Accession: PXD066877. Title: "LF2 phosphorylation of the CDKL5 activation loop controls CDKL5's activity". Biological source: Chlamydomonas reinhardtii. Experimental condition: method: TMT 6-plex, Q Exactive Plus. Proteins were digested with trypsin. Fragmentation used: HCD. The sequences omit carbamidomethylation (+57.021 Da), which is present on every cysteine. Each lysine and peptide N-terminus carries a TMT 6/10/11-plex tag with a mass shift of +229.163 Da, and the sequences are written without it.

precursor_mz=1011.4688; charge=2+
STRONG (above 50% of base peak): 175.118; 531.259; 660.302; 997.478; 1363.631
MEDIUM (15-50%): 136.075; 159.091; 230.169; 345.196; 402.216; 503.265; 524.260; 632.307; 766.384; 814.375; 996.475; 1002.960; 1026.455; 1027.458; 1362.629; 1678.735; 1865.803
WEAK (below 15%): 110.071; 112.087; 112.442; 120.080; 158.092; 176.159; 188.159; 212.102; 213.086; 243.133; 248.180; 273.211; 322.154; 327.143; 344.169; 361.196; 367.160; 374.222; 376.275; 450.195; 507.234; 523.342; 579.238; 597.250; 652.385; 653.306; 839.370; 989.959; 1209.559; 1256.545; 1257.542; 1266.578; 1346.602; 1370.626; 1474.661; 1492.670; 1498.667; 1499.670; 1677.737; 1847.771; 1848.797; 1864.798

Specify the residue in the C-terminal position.
R, that is, arginine.

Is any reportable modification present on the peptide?
The answer is no.

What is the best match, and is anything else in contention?
DGEEPGPDTELEYWR
P(correct): 0.99

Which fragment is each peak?
112.09 imm(R-NH3) | 136.08 imm(Y) | 158.09 y1-NH3 | 159.09 imm(W) | 175.12 y1 | 213.09 int(PD) | 230.17 whole tag | 243.13 int(EL) | 344.17 y2-NH3 | 345.20 b1 | 361.20 y2 | 367.16 int(PGPD) | 374.22 a2 | 402.22 b2 | 503.27 a3 | 507.23 y3-NH3 | 524.26 y3 | 531.26 b3 | 597.25 int(PGPDTE) | 632.31 a4 | 653.31 y4 | 660.30 b4 | 766.38 y5 | 814.38 b6 | 839.37 y14 2+ | 996.48 y7 | 1002.96 prec-NH3 2+ | 1026.46 b8 | 1027.46 b8 M+1 | 1256.55 b10 | 1362.63 y11 | 1498.67 b12 | 1677.74 y14

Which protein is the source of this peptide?
AAA+ ATPase domain-containing protein (CHLRE_11g476050v5, A0A2K3D8D3), residues 227 to 241.

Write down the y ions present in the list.
y1, y2, y3, y4, y5, y7, y11 and y14.

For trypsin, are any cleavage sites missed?
The peptide contains none.